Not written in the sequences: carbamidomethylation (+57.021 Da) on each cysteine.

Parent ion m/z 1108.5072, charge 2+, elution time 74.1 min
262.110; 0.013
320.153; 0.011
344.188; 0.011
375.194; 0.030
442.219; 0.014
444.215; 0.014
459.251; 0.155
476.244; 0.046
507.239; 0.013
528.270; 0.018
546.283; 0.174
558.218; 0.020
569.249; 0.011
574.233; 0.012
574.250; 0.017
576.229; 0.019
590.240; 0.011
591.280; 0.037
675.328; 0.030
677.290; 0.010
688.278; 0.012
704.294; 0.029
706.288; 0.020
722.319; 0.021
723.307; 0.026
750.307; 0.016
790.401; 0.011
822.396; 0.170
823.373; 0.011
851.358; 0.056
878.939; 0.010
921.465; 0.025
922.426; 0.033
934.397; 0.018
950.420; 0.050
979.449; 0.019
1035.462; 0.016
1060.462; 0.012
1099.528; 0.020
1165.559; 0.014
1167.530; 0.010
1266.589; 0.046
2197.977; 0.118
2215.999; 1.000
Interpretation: FNLTDMEVTDEVFESPQSK
How sure: confident, 99%
Formula: C96H146N22O36S | Precursor mass error: +0.3 ppm | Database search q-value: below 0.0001 | Residues the ladder does not order: F1-T4, D10-E11, P16-K19
Annotation:
262.110; 0.013 [?]
320.153; 0.011 [?]
344.188; 0.011 [y3-H2O]
375.194; 0.030 [?]
442.219; 0.014 [?]
444.215; 0.014 [?]
459.251; 0.155 [y4]
476.244; 0.046 [b4]
507.239; 0.013 [?]
528.270; 0.018 [y5-H2O]
546.283; 0.174 [y5]
558.218; 0.020 [?]
569.249; 0.011 [?]
574.233; 0.012 [?]
574.250; 0.017 [b5-NH3]
576.229; 0.019 [?]
590.240; 0.011 [?]
591.280; 0.037 [b5]
675.328; 0.030 [y6]
677.290; 0.010 [?]
688.278; 0.012 [?]
704.294; 0.029 [b6-H2O]
706.288; 0.020 [?]
722.319; 0.021 [b6]
723.307; 0.026 [?]
750.307; 0.016 [?]
790.401; 0.011 [?]
822.396; 0.170 [y7]
823.373; 0.011 [?]
851.358; 0.056 [b7]
878.939; 0.010 [?]
921.465; 0.025 [y8]
922.426; 0.033 [a8]
934.397; 0.018 [?]
950.420; 0.050 [b8]
979.449; 0.019 [?]
1035.462; 0.016 [?]
1060.462; 0.012 [?]
1099.528; 0.020 [?]
1165.559; 0.014 [y10]
1167.530; 0.010 [?]
1266.589; 0.046 [y11]
2197.977; 0.118 [?]
2215.999; 1.000 [prec]

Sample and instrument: Peptides were produced with trypsin as the protease.